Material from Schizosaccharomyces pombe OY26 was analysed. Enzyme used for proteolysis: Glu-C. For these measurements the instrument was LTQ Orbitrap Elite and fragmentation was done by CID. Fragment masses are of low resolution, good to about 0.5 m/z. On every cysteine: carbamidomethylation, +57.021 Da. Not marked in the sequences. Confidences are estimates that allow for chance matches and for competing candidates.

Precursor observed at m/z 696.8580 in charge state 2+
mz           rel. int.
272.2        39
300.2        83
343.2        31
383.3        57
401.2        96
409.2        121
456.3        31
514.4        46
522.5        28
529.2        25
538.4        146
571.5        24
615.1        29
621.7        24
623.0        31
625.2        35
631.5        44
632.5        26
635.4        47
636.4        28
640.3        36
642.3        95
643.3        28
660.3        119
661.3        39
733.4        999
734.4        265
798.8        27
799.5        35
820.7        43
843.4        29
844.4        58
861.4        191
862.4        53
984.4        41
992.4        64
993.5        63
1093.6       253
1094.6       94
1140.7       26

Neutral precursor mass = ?
Take the m/z, subtract 1.00728, multiply what remains by 2, and you get 1391.701 Da.

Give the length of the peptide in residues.
Length: 11 residues.

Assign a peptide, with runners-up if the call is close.
LWTMQPNIRFS (prob. 99%)

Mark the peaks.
{"733.4": "y6", "734.4": "y6 iso1", "1093.6": "y9", "861.4": "y7", "538.4": "y9-H2O 2+", "409.2": "y3", "660.3": "b5", "401.2": "b3", "642.3": "b5-H2O", "1094.6": "y9 iso1", "300.2": "b2", "992.4": "y8", "844.4": "y7-NH3", "383.3": "b3-H2O", "862.4": "y7 iso1", "984.4": "b8", "661.3": "b5 iso1", "272.2": "a2", "640.3": "y10 2+", "1140.7": "b9"}

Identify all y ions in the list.
y3, y6, y7, y8, y9 and y10.

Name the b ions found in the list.
b2, b3, b5, b8 and b9.